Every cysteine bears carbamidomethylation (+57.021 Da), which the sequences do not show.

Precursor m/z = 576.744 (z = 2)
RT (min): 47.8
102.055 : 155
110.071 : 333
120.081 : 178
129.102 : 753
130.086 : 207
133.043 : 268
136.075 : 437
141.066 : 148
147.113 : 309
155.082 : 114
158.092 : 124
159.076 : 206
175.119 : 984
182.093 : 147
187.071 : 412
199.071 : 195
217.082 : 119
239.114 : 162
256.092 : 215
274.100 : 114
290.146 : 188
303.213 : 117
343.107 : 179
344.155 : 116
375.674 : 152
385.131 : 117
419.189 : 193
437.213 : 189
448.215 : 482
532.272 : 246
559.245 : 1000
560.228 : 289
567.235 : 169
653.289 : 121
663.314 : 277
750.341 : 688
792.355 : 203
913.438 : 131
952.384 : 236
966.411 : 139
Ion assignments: y1 +R at 175.119 | y2 +D at 290.146 | y3 +F at 437.213 | y5 +TD at 653.289 | y6 +P at 750.341 | y6^2+ at 375.674 | y8 +SE at 966.411 | b2 +GE at 187.071 | b3 +S at 274.100 | y1-17 at 158.092 | b3-18 at 256.092 | b4-18 at 385.131 | a2 at 159.076 | immonium E at 102.055 | immonium F at 120.081
Sequence: GESEPTDFDR (confidence 99%)
Calculated mass: 1151.4731 Da
Bonds covered: 7 of 9
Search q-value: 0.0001
From protein: MACPF domain-containing protein (DPMN_076564, A0A9D3YNB1)
Location: 407-416
Neutral mass: 1151.473 Da

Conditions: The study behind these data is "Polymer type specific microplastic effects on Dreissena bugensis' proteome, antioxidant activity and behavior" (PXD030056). Biological source: Dreissena rostriformis bugensis. Digestive gland lysed in urea/thiourea/CHAPS buffer, sonicated, reduced, alkylated and trypsin-digested in solution; nano-LC on PepMap C18 (50 cm) with 170 min gradient; Q Exactive HF-X data-dependent acquisition, top 15. Experimental condition: material: digestive gland. Peptides were produced with trypsin as the protease. MS used: Q Exactive HF-X.